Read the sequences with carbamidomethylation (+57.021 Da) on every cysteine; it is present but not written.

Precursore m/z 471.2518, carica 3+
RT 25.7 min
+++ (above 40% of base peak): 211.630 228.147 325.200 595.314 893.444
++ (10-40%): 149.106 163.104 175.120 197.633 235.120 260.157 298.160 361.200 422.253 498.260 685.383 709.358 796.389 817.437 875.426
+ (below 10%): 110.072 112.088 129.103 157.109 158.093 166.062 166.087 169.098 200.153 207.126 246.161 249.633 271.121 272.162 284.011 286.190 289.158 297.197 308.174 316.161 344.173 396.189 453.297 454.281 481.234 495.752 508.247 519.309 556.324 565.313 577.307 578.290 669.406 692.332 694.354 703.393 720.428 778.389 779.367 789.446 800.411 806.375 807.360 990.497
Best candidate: RAPPPPSNPHWR (prob. 0.99)
Modified residues: none
Molecular formula: C64H94N22O15
Calculated monoisotopic mass: 1410.7269 Da
Precursor error: +4.7 ppm
Share of listed intensity explained: 82%
From protein: Zinc finger protein 843 (ZNF843, Q8N446)
Residues: 316-327
Ion assignments: 110.072 is immonium H | 112.088 is immonium R-NH3 | 157.109 is y1-H2O | 158.093 is y1-NH3 | 163.104 is b3^2 | 169.098 is internal AP | 175.120 is y1 | 200.153 is a2 | 207.126 is internal PH-CO | 211.630 is b4^2 | 228.147 is b2 | 235.120 is internal PH | 249.633 is y3^2 | 260.157 is b5^2 | 298.160 is y4^2 | 308.174 is b3-NH3 | 325.200 is b3 | 344.173 is y2-NH3 | 361.200 is y2 | 396.189 is internal PPSN | 422.253 is b4 | 481.234 is y3-NH3 | 495.752 is y8^2 | 498.260 is y3 | 519.309 is b5 | 577.307 is y4-H2O | 578.290 is y4-NH3 | 595.314 is y4 | 685.383 is b7-H2O | 692.332 is y5-NH3 | 703.393 is b7 | 709.358 is y5 | 779.367 is y6-NH3 | 789.446 is a8 | 796.389 is y6 | 800.411 is b8-NH3 | 817.437 is b8 | 875.426 is y7-H2O | 893.444 is y7 | 990.497 is y8

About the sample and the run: The sample originates from Homo sapiens. Tandem mass spectra were obtained by HCD.